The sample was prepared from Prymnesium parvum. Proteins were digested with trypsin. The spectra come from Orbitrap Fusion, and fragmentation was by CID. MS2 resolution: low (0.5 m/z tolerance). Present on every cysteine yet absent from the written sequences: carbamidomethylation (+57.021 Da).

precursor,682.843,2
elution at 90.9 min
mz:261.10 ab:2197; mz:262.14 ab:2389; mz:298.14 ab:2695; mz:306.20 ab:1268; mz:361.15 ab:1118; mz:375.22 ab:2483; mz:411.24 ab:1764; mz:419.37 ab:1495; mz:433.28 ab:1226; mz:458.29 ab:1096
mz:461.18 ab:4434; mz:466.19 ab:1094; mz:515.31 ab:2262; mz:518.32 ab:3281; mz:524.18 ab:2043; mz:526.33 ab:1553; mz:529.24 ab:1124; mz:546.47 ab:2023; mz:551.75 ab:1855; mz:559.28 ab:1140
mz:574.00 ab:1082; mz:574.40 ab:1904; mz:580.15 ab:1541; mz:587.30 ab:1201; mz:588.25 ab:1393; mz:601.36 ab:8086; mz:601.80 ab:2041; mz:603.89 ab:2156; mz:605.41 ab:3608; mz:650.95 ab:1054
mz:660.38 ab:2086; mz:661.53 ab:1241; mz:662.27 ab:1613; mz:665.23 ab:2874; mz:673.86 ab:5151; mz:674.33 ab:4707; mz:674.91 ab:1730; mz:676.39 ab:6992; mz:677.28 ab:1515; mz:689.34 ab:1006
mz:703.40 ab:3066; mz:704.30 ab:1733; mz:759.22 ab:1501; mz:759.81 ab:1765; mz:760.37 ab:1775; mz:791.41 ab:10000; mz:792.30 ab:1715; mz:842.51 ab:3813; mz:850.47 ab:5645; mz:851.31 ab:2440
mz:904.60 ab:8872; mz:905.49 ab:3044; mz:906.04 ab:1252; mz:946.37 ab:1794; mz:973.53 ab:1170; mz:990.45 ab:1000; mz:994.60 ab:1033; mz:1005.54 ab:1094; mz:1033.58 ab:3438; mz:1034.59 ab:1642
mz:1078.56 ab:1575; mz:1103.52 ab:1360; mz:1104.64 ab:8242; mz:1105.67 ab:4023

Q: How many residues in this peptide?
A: 12 residues in total.

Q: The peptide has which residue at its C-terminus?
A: Arginine, R.

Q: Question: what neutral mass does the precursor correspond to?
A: 1363.671 Da; that is (m/z − 1.00728) times 2.

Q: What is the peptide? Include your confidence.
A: YPAELDASVLMR - 99%

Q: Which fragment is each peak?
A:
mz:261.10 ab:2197 b2; mz:262.14 ab:2389 ?; mz:298.14 ab:2695 ?; mz:306.20 ab:1268 y2; mz:361.15 ab:1118 ?; mz:375.22 ab:2483 ?; mz:411.24 ab:1764 ?; mz:419.37 ab:1495 y3; mz:433.28 ab:1226 a4; mz:458.29 ab:1096 ?
mz:461.18 ab:4434 b4; mz:466.19 ab:1094 ?; mz:515.31 ab:2262 ?; mz:518.32 ab:3281 y4; mz:524.18 ab:2043 ?; mz:526.33 ab:1553 ?; mz:529.24 ab:1124 ?; mz:546.47 ab:2023 ?; mz:551.75 ab:1855 ?; mz:559.28 ab:1140 ?
mz:574.00 ab:1082 ?; mz:574.40 ab:1904 b5; mz:580.15 ab:1541 ?; mz:587.30 ab:1201 y5-H2O; mz:588.25 ab:1393 ?; mz:601.36 ab:8086 y11++; mz:601.80 ab:2041 ?; mz:603.89 ab:2156 ?; mz:605.41 ab:3608 y5; mz:650.95 ab:1054 ?
mz:660.38 ab:2086 ?; mz:661.53 ab:1241 ?; mz:662.27 ab:1613 ?; mz:665.23 ab:2874 ?; mz:673.86 ab:5151 precursor-H2O++; mz:674.33 ab:4707 ?; mz:674.91 ab:1730 ?; mz:676.39 ab:6992 y6; mz:677.28 ab:1515 y6 isotope; mz:689.34 ab:1006 b6
mz:703.40 ab:3066 ?; mz:704.30 ab:1733 ?; mz:759.22 ab:1501 ?; mz:759.81 ab:1765 ?; mz:760.37 ab:1775 b7; mz:791.41 ab:10000 y7; mz:792.30 ab:1715 y7 isotope; mz:842.51 ab:3813 ?; mz:850.47 ab:5645 ?; mz:851.31 ab:2440 ?
mz:904.60 ab:8872 y8; mz:905.49 ab:3044 y8 isotope; mz:906.04 ab:1252 ?; mz:946.37 ab:1794 b9; mz:973.53 ab:1170 ?; mz:990.45 ab:1000 ?; mz:994.60 ab:1033 ?; mz:1005.54 ab:1094 ?; mz:1033.58 ab:3438 y9; mz:1034.59 ab:1642 y9 isotope
mz:1078.56 ab:1575 ?; mz:1103.52 ab:1360 ?; mz:1104.64 ab:8242 y10; mz:1105.67 ab:4023 y10 isotope

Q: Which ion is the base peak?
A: The peak at m/z 791.41 is y7: the last 7 residues (DASVLMR), charge 1+.